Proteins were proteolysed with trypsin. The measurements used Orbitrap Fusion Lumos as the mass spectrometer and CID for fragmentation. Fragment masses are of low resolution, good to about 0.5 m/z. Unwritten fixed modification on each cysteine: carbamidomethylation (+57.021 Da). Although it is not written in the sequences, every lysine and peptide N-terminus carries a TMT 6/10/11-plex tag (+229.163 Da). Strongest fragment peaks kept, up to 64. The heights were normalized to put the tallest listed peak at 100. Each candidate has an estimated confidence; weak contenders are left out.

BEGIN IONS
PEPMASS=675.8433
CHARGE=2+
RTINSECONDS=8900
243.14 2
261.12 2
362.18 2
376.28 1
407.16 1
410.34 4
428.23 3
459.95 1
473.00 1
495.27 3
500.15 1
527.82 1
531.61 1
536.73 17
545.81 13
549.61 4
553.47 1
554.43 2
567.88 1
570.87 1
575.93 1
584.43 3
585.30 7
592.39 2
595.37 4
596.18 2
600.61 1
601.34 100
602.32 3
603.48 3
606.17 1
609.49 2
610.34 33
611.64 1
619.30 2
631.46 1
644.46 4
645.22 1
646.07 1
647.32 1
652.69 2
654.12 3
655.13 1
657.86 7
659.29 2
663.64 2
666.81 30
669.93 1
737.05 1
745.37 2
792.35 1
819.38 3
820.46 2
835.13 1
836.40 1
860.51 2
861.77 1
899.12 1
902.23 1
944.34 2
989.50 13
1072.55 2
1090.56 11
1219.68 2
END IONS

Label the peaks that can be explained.
428.23: b2 +VV; 644.46: b4 +TD; 745.37: b5 +T; 989.50: b7 +DE; 1090.56: b8 +T; 243.14: y2-H2O; 410.34: b2-H2O; 666.81: parent-H2O++

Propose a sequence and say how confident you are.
{"VVTDTDETEL": "99%"}